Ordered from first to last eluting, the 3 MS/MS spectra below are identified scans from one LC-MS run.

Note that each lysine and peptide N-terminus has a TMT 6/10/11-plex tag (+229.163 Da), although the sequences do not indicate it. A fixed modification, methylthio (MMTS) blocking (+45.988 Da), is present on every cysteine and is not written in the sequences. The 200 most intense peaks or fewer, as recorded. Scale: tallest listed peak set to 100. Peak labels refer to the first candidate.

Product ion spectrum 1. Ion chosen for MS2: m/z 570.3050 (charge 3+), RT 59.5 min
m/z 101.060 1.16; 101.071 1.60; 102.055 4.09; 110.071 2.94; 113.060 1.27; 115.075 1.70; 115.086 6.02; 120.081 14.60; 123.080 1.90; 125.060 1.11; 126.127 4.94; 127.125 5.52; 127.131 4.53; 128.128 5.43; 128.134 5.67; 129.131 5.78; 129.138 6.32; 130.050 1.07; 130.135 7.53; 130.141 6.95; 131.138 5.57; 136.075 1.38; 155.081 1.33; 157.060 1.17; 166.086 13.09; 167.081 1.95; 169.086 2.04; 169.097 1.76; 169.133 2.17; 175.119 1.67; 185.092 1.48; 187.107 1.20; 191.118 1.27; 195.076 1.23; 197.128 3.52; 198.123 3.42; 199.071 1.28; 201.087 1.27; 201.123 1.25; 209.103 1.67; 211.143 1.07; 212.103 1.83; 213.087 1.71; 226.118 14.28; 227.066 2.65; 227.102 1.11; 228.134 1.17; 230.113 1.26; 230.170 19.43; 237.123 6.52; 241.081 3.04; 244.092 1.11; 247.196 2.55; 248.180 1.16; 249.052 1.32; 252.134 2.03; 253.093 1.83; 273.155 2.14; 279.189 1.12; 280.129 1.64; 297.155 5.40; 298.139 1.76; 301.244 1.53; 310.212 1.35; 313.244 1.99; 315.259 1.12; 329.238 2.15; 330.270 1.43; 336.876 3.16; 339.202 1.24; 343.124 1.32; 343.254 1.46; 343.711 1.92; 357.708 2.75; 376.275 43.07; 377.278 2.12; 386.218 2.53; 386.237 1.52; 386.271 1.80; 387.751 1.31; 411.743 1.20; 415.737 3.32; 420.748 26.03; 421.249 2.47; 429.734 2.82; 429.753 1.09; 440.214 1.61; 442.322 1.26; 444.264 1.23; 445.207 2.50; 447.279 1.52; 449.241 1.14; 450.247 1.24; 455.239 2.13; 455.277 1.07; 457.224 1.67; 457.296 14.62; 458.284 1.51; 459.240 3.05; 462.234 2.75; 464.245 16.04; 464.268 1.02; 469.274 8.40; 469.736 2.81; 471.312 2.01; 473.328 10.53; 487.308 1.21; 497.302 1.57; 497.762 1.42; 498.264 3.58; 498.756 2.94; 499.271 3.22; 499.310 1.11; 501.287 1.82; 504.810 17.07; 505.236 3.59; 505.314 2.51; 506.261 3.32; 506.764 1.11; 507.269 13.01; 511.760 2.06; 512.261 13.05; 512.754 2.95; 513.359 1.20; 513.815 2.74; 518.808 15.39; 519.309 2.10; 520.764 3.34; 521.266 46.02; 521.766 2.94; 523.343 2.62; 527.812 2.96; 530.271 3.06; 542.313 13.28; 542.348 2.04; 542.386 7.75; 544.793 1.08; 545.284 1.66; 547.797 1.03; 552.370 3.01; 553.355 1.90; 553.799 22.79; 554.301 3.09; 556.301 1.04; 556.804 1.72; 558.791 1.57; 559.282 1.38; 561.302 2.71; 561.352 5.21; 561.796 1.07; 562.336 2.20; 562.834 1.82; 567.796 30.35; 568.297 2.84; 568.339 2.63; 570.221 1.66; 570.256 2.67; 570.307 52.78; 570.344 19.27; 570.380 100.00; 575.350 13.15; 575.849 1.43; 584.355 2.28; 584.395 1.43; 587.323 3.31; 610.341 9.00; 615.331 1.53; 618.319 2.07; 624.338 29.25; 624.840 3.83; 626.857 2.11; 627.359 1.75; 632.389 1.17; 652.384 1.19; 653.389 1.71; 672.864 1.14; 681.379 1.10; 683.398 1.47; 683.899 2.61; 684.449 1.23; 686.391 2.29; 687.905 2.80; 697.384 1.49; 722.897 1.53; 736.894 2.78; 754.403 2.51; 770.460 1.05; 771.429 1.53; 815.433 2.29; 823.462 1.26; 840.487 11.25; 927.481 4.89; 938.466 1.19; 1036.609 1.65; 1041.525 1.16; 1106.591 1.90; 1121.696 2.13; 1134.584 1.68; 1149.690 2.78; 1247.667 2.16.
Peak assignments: 166.086 (y1+ +F), 237.123 (y2+ +A), 462.234 (y4+ +PQ), 386.271 (b1+ +R), 386.237 (b5++), 938.466 (b6+ +S[+79.9663]), 469.736 (b6++), 1134.584 (b8+ +PV), 567.796 (b8++), 1247.667 (b9+ +L), 624.338 (b9++), 672.864 (b10++ +P), 736.894 (b11++ +Q), 445.207 (y4-NH3+), 1041.525 (y10-H3PO4+), 840.487 (b6-H3PO4+), 420.748 (b6-H3PO4++), 469.274 (b7-H3PO4++), 1036.609 (b8-H3PO4+), 518.808 (b8-H3PO4++), 558.791 (b8-H2O++), 559.282 (b8-NH3++), 1149.690 (b9-H3PO4+), 575.350 (b9-H3PO4++), 615.331 (b9-H2O++), 687.905 (b11-H3PO4++), 1106.591 (a8+), 570.307 (precursor+++), 297.155 (internal PQA), 310.212 (internal PVL), 339.202 (internal LPQ), 101.071 (imm. Q), 120.081 (imm. F), 230.170 (intact tag), 126.127 (tag reporter), 127.125 (tag reporter), 127.131 (tag reporter), 128.128 (tag reporter), 128.134 (tag reporter), 129.131 (tag reporter), 129.138 (tag reporter), 130.135 (tag reporter), 130.141 (tag reporter), 131.138 (tag reporter), 421.249 (b6-H3PO4++ isotope), 519.309 (b8-H3PO4++ isotope), 568.297 (b8++ isotope), 575.849 (b9-H3PO4++ isotope), 624.840 (b9++ isotope)
Candidate peptides:
* RLASNS[+79.9663]PVLPQAF (fairly high)
* RLAS[+79.9663]NSPVLPQAF (very low)
Localization is not certain.
Mass error: +1.1 ppm
Cleavages seen: 8 of 12
Source protein: 26S proteasome non-ATPase regulatory subunit 9 (Psmd9, Q9CR00)
Order not fixed by the main ion series: L2-N5, P7-V8

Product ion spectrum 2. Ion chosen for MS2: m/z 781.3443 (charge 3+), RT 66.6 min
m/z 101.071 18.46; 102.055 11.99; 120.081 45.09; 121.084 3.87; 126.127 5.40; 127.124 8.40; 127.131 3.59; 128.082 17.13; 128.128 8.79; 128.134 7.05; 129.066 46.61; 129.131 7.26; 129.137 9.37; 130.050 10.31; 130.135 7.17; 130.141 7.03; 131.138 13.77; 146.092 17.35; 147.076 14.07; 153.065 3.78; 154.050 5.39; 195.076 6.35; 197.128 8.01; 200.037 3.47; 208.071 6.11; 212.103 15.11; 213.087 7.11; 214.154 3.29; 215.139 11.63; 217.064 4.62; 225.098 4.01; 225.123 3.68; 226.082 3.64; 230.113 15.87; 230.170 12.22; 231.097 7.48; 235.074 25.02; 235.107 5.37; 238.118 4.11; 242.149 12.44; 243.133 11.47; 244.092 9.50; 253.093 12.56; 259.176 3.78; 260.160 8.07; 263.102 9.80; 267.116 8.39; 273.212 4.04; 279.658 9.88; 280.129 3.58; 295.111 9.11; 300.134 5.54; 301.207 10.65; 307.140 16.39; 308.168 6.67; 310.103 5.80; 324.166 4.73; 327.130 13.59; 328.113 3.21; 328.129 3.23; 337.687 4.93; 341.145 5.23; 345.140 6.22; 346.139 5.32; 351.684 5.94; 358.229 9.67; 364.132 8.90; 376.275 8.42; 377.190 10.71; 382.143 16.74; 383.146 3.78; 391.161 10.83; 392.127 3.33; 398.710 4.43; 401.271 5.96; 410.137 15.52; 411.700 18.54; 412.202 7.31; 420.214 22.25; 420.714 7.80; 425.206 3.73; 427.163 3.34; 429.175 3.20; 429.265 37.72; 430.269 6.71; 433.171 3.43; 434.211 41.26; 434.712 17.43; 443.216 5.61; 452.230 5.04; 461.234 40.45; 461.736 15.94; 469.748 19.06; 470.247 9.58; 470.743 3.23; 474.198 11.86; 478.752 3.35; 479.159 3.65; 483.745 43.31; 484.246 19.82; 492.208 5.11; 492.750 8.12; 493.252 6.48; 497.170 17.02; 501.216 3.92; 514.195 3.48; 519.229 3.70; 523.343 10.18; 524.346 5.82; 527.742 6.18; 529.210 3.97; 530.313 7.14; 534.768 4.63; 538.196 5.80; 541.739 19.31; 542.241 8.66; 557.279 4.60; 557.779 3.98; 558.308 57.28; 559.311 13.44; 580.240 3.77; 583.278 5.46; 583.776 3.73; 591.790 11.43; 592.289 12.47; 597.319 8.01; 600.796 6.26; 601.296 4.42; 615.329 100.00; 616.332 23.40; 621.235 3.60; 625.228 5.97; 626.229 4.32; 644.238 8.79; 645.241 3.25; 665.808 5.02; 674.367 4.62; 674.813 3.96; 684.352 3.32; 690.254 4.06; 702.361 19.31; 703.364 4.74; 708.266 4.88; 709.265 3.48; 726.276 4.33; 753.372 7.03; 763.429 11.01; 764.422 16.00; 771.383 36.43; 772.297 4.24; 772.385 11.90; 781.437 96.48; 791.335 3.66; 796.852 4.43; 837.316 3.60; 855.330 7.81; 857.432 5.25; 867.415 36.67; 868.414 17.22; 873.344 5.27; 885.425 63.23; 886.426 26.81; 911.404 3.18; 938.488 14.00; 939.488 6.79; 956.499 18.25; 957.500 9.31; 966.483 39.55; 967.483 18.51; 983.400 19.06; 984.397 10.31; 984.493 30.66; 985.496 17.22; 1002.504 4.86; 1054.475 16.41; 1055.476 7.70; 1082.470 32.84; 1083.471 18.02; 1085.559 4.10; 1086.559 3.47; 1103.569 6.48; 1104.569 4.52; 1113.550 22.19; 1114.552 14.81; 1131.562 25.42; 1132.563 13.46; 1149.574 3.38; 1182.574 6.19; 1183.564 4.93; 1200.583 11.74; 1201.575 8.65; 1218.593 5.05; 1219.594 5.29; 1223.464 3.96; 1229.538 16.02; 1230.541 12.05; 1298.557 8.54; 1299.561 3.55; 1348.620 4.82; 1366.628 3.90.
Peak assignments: 147.076 (y1+ +Q), 260.160 (y2+ +I), 301.207 (b1+ +A), 358.229 (b2+ +G), 429.265 (b3+ +A), 558.308 (b4+ +E), 615.329 (b5+ +G), 702.361 (b6+ +S), 983.400 (b8+ +S[+79.9663]N), 1082.470 (b9+ +V), 1229.538 (b10+ +F), 129.066 (y1-H2O+), 242.149 (y2-H2O+), 243.133 (y2-NH3+), 597.319 (b5-H2O+), 684.352 (b6-H2O+), 771.383 (b7-H3PO4+), 885.425 (b8-H3PO4+), 984.493 (b9-H3PO4+), 1131.562 (b10-H3PO4+), 1218.593 (b11-H3PO4+), 1298.557 (b11-H2O+), 273.212 (a1+), 401.271 (a3+), 530.313 (a4+), 674.367 (a6+), 1054.475 (a9+), 327.130 (internal DQT-H2O), 345.140 (internal DQT), 364.132 (internal FSM[+15.9949]-H2O), 382.143 (internal FSM[+15.9949]), 391.161 (internal FDQ), 410.137 (internal M[+15.9949]FD), 492.208 (internal FDQT), 497.170 (internal SM[+15.9949]FD), 529.210 (internal FSM[+15.9949]F), 538.196 (internal M[+15.9949]FDQ), 101.071 (imm. Q), 102.055 (imm. E), 120.081 (imm. F), 230.170 (intact tag), 126.127 (tag reporter), 127.124 (tag reporter), 127.131 (tag reporter), 128.128 (tag reporter), 128.134 (tag reporter), 129.131 (tag reporter), 129.137 (tag reporter), 130.135 (tag reporter), 130.141 (tag reporter), 131.138 (tag reporter), 121.084 (imm. F isotope), 383.146 (internal FSM[+15.9949] isotope), 430.269 (b3+ isotope), 559.311 (b4+ isotope), 616.332 (b5+ isotope), 703.364 (b6+ isotope), 772.385 (b7-H3PO4+ isotope), 886.426 (b8-H3PO4+ isotope), 984.397 (b8+ isotope), 985.496 (b9-H3PO4+ isotope), 1055.476 (a9+ isotope), 1083.471 (b9+ isotope), 1132.563 (b10-H3PO4+ isotope), 1219.594 (b11-H3PO4+ isotope), 1230.541 (b10+ isotope), 1299.561 (b11-H2O+ isotope)
Candidate peptides:
* AGAEGSS[+79.9663]NVFSM[+15.9949]FDQTQIQ (high)
Mass error: -1.1 ppm
Cleavages seen: 11 of 18
Source protein: Myosin regulatory light chain 11 (Myl11, P97457)
Order not fixed by the main ion series: S7-N8, S11-Q17

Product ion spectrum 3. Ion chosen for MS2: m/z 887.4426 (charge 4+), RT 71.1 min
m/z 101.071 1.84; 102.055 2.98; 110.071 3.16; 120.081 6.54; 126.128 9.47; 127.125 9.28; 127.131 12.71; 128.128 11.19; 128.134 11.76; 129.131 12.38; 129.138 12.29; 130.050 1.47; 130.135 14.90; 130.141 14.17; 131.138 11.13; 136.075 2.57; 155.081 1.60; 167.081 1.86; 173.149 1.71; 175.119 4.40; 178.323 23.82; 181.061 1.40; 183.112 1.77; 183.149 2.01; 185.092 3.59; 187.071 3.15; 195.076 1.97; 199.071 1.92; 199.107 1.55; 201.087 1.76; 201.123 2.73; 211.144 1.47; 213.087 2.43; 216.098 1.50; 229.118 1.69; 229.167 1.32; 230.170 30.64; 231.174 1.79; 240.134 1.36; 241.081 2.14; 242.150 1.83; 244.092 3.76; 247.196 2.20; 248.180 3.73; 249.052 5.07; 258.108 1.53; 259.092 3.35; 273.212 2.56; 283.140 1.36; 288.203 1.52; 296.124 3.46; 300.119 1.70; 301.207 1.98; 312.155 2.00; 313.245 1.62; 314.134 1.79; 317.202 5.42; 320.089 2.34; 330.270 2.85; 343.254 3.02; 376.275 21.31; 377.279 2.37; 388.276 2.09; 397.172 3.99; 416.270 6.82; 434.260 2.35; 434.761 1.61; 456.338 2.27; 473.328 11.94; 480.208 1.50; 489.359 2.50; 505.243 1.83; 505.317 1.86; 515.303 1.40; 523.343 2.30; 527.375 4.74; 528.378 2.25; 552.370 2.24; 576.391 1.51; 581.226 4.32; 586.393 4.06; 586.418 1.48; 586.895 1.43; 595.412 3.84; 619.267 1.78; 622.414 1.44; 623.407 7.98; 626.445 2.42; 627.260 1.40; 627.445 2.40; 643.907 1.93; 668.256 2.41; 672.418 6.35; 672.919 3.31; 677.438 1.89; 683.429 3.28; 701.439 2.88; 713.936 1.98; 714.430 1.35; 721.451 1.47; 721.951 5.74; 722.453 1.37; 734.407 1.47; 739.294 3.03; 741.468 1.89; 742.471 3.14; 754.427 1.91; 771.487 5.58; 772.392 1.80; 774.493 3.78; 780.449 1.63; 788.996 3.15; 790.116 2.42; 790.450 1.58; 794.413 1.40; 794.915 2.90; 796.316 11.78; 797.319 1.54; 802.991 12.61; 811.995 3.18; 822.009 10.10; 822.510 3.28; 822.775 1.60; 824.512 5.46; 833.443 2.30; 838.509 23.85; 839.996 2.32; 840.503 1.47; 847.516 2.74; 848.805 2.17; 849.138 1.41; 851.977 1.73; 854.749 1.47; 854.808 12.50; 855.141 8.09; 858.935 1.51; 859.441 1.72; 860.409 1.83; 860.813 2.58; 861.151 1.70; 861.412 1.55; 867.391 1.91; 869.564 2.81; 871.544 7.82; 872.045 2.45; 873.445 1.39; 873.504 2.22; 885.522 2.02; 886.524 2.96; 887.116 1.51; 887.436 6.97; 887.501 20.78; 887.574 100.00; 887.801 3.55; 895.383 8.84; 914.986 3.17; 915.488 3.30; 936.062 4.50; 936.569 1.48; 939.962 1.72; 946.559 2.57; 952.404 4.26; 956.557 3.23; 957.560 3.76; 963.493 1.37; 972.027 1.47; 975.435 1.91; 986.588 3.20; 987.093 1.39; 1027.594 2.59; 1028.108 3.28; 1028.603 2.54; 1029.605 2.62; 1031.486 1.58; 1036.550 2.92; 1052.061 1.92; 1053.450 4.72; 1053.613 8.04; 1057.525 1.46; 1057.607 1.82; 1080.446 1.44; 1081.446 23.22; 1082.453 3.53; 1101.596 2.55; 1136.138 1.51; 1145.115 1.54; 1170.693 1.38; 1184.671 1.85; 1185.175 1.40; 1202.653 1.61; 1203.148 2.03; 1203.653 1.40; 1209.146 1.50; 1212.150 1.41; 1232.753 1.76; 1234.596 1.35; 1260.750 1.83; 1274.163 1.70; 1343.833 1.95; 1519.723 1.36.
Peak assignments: 376.275 (y1+ +K), 473.328 (y2+ +P), 586.418 (y3+ +I), 701.439 (y4+ +D), 586.393 (y6++ +KL), 643.907 (y7++ +D), 1343.833 (y8+ +G), 672.418 (y8++), 721.951 (y9++ +V), 771.487 (y10++ +V), 822.009 (y11++ +T), 871.544 (y12++ +V), 936.062 (y13++ +E), 986.588 (y14++ +T), 822.775 (y18+++), 581.226 (b3+ +CSN[+0.9840]), 668.256 (b4+ +S), 739.294 (b5+ +A), 796.316 (b6+ +G), 895.383 (b7+ +V), 952.404 (b8+ +G), 1081.446 (b9+ +E), 683.429 (y4-H2O+), 1136.138 (y17-H3PO4++), 1184.671 (y18-H3PO4++), 867.391 (a7+), 1053.450 (a9+), 216.098 (internal SAG), 102.055 (imm. E), 230.170 (intact tag), 126.128 (tag reporter), 127.125 (tag reporter), 127.131 (tag reporter), 128.128 (tag reporter), 128.134 (tag reporter), 129.131 (tag reporter), 129.138 (tag reporter), 130.135 (tag reporter), 130.141 (tag reporter), 131.138 (tag reporter), 231.174 (intact tag isotope), 377.279 (y1+ isotope), 586.895 (y6++ isotope), 672.919 (y8++ isotope), 722.453 (y9++ isotope), 797.319 (b6+ isotope), 822.510 (y11++ isotope), 872.045 (y12++ isotope), 936.569 (y13++ isotope), 987.093 (y14++ isotope), 1082.453 (b9+ isotope), 1185.175 (y18-H3PO4++ isotope)
Candidate peptides:
* CSN[+0.9840]SAGVGEPS[+79.9663]ETTEVTVVGDKLDIPK (fairly high)
Mass error: -2.2 ppm
Cleavages seen: 20 of 26
Source protein: Myomesin-1 (Myom1, Q62234)
Order not fixed by the main ion series: C1-N3, P10-T13, K22-L23

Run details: Taxon: Mus musculus. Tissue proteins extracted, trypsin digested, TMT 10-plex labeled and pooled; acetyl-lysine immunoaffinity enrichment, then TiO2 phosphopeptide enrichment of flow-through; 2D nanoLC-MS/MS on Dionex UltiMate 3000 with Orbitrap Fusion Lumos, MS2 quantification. Proteins were digested with trypsin. These spectra were measured on Orbitrap Fusion Lumos.